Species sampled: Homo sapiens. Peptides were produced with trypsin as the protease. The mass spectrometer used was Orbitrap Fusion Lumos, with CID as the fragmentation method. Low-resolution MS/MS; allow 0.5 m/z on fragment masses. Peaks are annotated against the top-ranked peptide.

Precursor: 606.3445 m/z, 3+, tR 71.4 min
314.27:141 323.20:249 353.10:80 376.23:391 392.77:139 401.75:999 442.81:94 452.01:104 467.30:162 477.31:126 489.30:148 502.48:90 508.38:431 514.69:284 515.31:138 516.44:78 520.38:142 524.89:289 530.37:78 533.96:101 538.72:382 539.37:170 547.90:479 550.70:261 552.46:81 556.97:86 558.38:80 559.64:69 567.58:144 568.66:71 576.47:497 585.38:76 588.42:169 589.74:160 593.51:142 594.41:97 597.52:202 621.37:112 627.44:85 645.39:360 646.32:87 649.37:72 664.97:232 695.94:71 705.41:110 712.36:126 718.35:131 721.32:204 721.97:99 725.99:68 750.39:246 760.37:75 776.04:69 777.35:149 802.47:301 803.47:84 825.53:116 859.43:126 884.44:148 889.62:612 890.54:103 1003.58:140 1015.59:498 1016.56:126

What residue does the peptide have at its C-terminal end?
Lysine (K)

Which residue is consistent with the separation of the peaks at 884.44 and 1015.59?
Observed 131.15, residue mass 131.04, matched to methionine (M).

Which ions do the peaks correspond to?
y1 +K[TMT6plex] at 376.23, y2 +L at 489.30, y3 +S at 576.47, y4 +E at 705.41, y4²⁺ at 353.10, y5 +P at 802.47, y5²⁺ at 401.75, y6²⁺ +M at 467.30, y11²⁺ at 725.99, b8 at 884.44, b8²⁺ at 442.81, b9 +M at 1015.59, b9²⁺ at 508.38, b10²⁺ +P at 556.97, b11²⁺ +E at 621.37, b12²⁺ +S at 664.97, b13²⁺ +L at 721.32, y3-H2O at 558.38, b10-H2O²⁺ at 547.90, b13-H2O²⁺ at 712.36, y5 M+1 at 803.47, b9 M+1 at 1016.56

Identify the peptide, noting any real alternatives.
LPRPPPPEMPESLK[TMT6plex] (0.99)

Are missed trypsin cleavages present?
There are none.

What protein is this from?
Solute carrier family 25 member 3 (SLC25A3, Q00325), residues 342 to 355.

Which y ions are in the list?
y1, y2, y3, y4, y5, y6 and y11.

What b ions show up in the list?
b8, b9, b10, b11, b12 and b13.